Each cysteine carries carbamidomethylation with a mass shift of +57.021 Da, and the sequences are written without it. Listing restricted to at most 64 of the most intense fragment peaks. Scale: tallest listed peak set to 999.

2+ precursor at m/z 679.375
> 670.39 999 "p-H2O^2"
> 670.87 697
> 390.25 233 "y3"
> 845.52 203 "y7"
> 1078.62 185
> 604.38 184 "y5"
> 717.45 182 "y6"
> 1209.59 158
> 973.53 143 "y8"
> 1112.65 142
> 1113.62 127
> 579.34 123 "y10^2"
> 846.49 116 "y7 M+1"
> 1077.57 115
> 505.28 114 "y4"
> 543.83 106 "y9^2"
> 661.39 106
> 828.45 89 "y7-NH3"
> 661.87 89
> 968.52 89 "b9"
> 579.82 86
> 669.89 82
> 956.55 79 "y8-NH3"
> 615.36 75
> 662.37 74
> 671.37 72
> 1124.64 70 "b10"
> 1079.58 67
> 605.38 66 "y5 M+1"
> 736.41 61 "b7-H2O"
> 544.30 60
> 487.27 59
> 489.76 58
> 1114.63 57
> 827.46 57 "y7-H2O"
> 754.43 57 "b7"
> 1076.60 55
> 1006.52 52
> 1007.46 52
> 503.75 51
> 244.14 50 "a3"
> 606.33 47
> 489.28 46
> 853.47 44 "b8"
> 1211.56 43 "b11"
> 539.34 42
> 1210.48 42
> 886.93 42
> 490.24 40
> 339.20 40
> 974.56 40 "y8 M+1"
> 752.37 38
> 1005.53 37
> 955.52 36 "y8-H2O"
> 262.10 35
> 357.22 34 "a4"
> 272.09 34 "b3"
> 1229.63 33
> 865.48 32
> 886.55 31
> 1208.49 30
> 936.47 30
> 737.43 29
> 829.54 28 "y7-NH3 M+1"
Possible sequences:
1. EAALQQLVDRSK, 99%
Modifications: none; Formula: C57H100N18O20; Calculated mass: 1356.7361 Da; Explained intensity: 51%; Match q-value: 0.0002; Source protein: Large ribosomal subunit protein uL1 (rplA, A0A1E7YQK7); Position in protein: 8-19; Protein's organism: Acidithiobacillus caldus; Order not shown by the fragments: E1-A2

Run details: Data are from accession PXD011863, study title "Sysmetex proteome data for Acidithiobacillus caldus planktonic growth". Sample source (organism): Acidithiobacillus caldus. The sample: material: planktonic cells. Cleaved with trypsin. Measured on LTQ Orbitrap Elite. MS2 resolution: low (0.5 m/z tolerance).